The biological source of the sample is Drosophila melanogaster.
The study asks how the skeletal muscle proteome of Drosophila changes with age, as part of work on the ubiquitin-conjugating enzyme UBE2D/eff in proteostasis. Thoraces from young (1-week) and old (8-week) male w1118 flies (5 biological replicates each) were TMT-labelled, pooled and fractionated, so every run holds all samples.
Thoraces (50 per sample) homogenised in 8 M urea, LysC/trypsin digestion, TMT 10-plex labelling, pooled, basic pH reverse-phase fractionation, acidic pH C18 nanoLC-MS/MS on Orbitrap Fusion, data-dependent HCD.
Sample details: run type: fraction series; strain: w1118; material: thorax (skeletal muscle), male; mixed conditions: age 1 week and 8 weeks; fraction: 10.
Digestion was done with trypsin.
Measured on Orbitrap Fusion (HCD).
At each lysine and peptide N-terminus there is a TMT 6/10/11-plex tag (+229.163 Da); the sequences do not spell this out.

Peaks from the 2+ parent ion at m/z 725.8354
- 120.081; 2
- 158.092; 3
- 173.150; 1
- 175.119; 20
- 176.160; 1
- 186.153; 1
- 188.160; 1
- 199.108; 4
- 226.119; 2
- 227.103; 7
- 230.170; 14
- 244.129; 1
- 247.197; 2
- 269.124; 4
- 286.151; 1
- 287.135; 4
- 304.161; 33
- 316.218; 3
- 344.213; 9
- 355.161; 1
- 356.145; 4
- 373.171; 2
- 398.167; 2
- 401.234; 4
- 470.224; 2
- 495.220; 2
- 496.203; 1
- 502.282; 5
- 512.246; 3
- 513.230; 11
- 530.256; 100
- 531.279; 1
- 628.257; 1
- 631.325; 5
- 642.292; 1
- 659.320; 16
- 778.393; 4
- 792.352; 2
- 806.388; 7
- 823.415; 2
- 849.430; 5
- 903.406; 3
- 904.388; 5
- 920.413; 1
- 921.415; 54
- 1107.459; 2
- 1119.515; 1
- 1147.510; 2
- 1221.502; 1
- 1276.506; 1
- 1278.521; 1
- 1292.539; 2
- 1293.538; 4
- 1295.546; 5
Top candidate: NGEEFDPEER - 99%
Mods: only the fixed ones
Theoretical neutral mass: 1449.6575 Da
Mass error: -0.9 ppm
Matched intensity: 88%
Cleavages seen: 7 of 9
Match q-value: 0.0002
From protein: Protein Obscurin (Obsc, A8DYP0)
Measured neutral mass: 1449.656 Da
Ion assignments: 175.12 (y1+); 304.16 (y2+); 530.26 (y4+); 792.35 (y6+); 1107.46 (y9+); 344.21 (b1+); 401.23 (b2+); 659.32 (b4+); 806.39 (b5+); 921.42 (b6+); 1147.51 (b8+); 158.09 (y1-NH3+); 286.15 (y2-H2O+); 287.14 (y2-NH3+); 512.25 (y4-H2O+); 513.23 (y4-NH3+); 628.26 (y5-NH3+); 642.29 (b4-NH3+); 903.41 (b6-H2O+); 904.39 (b6-NH3+); 316.22 (a1+); 502.28 (a3+); 631.33 (a4+); 778.39 (a5+); 1119.52 (a8+); 199.11 (internal PE-CO); 227.10 (internal PE); 356.15 (internal PEE); 120.08 (F immonium); 230.17 (cleaved tag)